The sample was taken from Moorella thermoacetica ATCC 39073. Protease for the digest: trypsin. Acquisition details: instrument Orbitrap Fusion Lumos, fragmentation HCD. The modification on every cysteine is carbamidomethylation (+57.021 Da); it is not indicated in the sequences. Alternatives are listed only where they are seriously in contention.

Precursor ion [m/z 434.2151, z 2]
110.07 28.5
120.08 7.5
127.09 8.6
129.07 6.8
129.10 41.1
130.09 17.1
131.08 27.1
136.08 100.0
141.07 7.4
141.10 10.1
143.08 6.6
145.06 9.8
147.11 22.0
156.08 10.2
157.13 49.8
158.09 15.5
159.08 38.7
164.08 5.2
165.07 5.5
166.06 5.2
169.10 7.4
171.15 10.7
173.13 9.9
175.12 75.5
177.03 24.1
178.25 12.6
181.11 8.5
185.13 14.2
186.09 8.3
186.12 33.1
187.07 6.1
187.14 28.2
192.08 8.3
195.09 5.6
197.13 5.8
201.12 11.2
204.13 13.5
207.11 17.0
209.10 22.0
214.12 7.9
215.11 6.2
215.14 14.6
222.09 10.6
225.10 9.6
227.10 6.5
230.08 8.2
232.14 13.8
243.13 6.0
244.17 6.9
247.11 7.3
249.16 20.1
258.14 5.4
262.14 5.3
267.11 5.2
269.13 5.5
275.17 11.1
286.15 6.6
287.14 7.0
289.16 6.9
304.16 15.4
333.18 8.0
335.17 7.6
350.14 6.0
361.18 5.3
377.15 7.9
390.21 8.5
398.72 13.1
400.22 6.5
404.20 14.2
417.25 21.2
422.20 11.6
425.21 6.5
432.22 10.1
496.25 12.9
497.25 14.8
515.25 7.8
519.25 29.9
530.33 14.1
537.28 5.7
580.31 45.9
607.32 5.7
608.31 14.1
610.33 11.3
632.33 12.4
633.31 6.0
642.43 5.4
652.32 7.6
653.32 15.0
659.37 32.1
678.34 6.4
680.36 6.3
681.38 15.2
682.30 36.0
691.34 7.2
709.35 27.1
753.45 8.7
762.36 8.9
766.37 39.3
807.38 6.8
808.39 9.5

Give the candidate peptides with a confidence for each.
TGEYIER, secure

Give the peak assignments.
136.08 = imm Y, 175.12 = y(1), 580.31 = y(4), 766.37 = y(6), 159.08 = b(2), 131.08 = a(2), 709.35 = y(5), 417.25 = y(3), 158.09 = y(1)-NH3, 304.16 = y(2), 141.07 = b(2)-H2O, 691.34 = y(5)-H2O, 287.14 = y(2)-NH3, 286.15 = y(2)-H2O, 400.22 = y(3)-NH3, 425.21 = prec-H2O²⁺, 350.14 = internal GEY

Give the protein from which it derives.
Elongation factor P (efp, Q2RI92), residues 178 to 184.

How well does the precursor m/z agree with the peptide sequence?
The calculated m/z equals 434.2140; accordingly, the error equals +2.6 ppm.

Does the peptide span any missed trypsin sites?
None present.

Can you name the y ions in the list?
y1, y2, y3, y4, y5 and y6.